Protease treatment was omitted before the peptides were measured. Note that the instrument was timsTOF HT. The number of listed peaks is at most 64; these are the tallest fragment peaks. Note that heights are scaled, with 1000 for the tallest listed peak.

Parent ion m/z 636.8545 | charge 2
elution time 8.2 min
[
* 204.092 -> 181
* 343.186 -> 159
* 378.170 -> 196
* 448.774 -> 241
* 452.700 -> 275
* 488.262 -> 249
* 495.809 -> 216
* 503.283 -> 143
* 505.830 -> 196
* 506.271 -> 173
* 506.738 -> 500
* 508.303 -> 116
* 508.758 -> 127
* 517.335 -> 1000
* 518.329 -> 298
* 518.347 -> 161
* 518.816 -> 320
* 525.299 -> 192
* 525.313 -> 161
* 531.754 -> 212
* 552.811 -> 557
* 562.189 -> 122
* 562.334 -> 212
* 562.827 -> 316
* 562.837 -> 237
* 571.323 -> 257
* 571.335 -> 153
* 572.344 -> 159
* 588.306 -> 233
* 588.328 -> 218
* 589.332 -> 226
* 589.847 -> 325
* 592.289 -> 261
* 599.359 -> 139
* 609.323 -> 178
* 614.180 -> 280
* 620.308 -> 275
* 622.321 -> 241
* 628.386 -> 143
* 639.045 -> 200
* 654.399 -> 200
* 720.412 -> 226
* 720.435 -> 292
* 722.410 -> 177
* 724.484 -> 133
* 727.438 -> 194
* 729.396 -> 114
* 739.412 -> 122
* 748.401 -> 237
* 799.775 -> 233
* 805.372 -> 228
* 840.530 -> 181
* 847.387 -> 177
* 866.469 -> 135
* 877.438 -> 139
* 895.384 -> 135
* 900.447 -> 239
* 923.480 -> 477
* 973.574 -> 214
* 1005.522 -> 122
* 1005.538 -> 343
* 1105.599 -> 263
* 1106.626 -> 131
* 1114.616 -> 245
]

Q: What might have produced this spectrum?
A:
  PAVKEKGGKLDM, 99%

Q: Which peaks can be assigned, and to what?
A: y3 (378.170), y4-H2O (488.262), b10-H2O(2+) (495.809), y9(2+) (503.283), y4 (506.271), b5 (525.299), y10(2+) (552.811), b11(2+) (562.334), b11(2+) iso1 (562.837), y11(2+) (588.328), y6 (620.308), y7 (748.401), y8 (877.438), y9 (1005.538), b11-NH3 (1106.626)

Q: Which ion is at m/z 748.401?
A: The ion at m/z 748.401 is y7, corresponding to the last 7 residues (KGGKLDM), charge 1+.